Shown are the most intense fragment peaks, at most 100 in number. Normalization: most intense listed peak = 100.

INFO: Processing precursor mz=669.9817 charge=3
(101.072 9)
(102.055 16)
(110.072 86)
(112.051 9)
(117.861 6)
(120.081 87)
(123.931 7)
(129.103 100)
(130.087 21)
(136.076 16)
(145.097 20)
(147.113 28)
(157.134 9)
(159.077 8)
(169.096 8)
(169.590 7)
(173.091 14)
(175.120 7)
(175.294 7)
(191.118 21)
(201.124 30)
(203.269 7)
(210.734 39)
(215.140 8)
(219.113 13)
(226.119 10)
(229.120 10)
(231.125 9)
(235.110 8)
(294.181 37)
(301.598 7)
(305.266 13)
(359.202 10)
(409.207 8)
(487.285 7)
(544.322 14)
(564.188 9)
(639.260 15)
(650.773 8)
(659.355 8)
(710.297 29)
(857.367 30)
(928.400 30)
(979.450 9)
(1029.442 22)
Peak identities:
m/z 147.113: y1
m/z 294.181: y2
m/z 409.207: y3
m/z 639.260: y5
m/z 710.297: y6
m/z 857.367: y7
m/z 928.400: y8
m/z 1029.442: y9
m/z 229.120: b2
m/z 129.103: y1-18
m/z 130.087: y1-17
m/z 201.124: a2
m/z 145.097: internal TA-28
m/z 173.091: internal TA
m/z 191.118: internal AF-28
m/z 215.140: internal LT
m/z 219.113: internal AF
m/z 102.055: Imm-E
m/z 110.072: Imm-H
m/z 120.081: Imm-F
Plausible peptides:
#1 VEHKENELTAFADDDFK, firm, 99%
Mods: none | Theoretical neutral mass: 2006.9222 Da | Precursor mass error: +0.6 ppm | Share of listed intensity explained: 72% | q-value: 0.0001 | Measured neutral mass: 2006.923 Da

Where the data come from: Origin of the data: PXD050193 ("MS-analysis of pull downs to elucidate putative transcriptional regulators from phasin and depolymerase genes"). Taxonomy: Cupriavidus necator H16. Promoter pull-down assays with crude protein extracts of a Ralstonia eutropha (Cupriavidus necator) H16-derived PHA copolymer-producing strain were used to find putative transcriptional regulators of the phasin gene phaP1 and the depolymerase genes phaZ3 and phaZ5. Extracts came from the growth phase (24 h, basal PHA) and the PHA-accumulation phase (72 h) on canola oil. Proteins were proteolysed with trypsin. Acquisition instrument: Q Exactive HF. Fragment m/z values are singly charged equivalents where a charge could be assigned, and as recorded otherwise.